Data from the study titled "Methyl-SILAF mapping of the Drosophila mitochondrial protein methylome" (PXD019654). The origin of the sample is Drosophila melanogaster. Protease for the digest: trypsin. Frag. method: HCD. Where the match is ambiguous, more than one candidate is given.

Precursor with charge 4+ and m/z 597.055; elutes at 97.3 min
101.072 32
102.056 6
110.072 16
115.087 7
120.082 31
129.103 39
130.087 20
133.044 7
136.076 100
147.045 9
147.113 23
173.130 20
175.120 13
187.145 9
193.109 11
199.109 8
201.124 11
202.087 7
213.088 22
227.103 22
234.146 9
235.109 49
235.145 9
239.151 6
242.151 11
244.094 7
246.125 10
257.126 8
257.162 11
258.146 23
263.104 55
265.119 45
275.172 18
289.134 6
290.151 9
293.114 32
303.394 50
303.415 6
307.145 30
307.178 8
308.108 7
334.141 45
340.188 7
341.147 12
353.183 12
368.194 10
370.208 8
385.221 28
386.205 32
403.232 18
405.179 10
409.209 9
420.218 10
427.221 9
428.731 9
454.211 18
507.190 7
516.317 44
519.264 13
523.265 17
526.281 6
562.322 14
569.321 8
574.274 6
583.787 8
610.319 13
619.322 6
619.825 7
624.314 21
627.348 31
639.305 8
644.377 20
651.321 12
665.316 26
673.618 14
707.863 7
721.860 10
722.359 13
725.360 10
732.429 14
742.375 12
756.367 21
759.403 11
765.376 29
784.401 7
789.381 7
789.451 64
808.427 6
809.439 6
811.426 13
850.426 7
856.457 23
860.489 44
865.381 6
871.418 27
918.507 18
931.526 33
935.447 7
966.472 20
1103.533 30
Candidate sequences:
* YEFEQLRHPELSPDQLQQK	very high, 99%
PTMs: none; Chemical formula: C106H161N29O34; From protein: NAD kinase 2, mitochondrial (Nadk2, A0A0B4KEG0); Location: 37-55; Protein's organism: Drosophila melanogaster; Order not fixed by the main ion series: Y1-E2, F3-R7, P9-E10
Peak labels: imm Q at 101.072, imm E at 102.056, imm H at 110.072, imm F at 120.082, y1-H2O at 129.103, y1-NH3 at 130.087, imm Y at 136.076, y1 at 147.113, y2-H2O at 257.162, y2-NH3 at 258.146, a2 at 265.119, y2 at 275.172, b2 at 293.114, PEL internal at 340.188, PDQ internal at 341.147, QLQ internal at 370.208, y3-H2O at 385.221, y3-NH3 at 386.205, y3 at 403.232, FEQ internal at 405.179, y7-NH3++ at 420.218, PELS internal at 427.221, y7++ at 428.731, y4 at 516.317, y5-NH3 at 627.348, PELSPD internal at 639.305, y5 at 644.377, b10++ at 665.316, b11++ at 721.860, b11++ M+1 at 722.359, y6-NH3 at 742.375, b12-H2O++ at 756.367, y6 at 759.403, b12++ at 765.376, y7 at 856.457, b14++ at 871.418, b15++ at 935.447, b7 at 966.472, b8 at 1103.533